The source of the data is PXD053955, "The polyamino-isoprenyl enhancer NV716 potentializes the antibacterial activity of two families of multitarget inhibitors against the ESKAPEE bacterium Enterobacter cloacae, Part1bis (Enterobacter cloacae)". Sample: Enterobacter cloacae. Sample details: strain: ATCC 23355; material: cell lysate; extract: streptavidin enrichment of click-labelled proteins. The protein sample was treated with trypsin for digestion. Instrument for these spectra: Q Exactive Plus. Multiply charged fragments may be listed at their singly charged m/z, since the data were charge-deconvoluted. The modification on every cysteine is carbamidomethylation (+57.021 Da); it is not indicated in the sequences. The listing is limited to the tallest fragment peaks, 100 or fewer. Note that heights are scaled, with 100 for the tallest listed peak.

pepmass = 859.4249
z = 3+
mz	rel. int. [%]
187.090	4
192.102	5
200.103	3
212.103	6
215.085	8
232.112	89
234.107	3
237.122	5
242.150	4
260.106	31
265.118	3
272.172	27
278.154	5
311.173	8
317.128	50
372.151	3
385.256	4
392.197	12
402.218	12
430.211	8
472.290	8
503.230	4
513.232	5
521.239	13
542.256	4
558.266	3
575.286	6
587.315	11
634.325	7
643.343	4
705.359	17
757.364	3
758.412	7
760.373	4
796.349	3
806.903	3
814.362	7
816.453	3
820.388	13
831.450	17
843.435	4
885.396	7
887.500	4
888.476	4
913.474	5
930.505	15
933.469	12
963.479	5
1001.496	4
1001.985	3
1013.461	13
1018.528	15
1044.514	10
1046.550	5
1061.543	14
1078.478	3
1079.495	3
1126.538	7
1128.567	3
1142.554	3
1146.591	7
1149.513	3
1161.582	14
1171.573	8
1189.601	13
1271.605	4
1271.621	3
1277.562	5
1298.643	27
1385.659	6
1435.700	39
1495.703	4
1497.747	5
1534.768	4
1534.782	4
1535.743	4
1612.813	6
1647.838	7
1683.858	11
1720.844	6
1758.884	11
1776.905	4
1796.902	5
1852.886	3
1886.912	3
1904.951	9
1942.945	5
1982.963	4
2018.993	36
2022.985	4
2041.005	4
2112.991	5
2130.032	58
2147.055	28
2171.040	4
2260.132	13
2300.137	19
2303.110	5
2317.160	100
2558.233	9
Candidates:
#1 CVGIQNEQLVHHDIIDAIENMK - confident
Modified residues: only the fixed ones; Chemical formula: C109H178N32O36S2; Theoretical neutral mass: 2575.2523 Da; Explained intensity: 61%; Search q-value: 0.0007; Protein match: ATP-dependent 6-phosphofructokinase (pfkA, A0A7H8UBM8); Position in protein: 284-305; Measured neutral mass: 2575.253 Da
Assigned peaks: [(232.112, "a2+"), (242.150, "internal IQ"), (260.106, "b2+"), (278.154, "y2+"), (317.128, "b3+"), (372.151, "internal QNE"), (392.197, "y3+"), (402.218, "a4+"), (430.211, "b4+"), (503.230, "y4-H2O+"), (521.239, "y4+"), (558.266, "b5+"), (634.325, "y5+"), (705.359, "y6+"), (820.388, "y7+"), (933.469, "y8+"), (1001.496, "y17-NH3++"), (1046.550, "y9+"), (1161.582, "y10+"), (1298.643, "y11+"), (1435.700, "y12+"), (1534.768, "y13+"), (1647.838, "y14+"), (1758.884, "y15-NH3+"), (1904.951, "y16+"), (1942.945, "b17+"), (2018.993, "y17+"), (2130.032, "y18-NH3+"), (2147.055, "y18+"), (2260.132, "y19+"), (2300.137, "y20-NH3+"), (2317.160, "y20+")]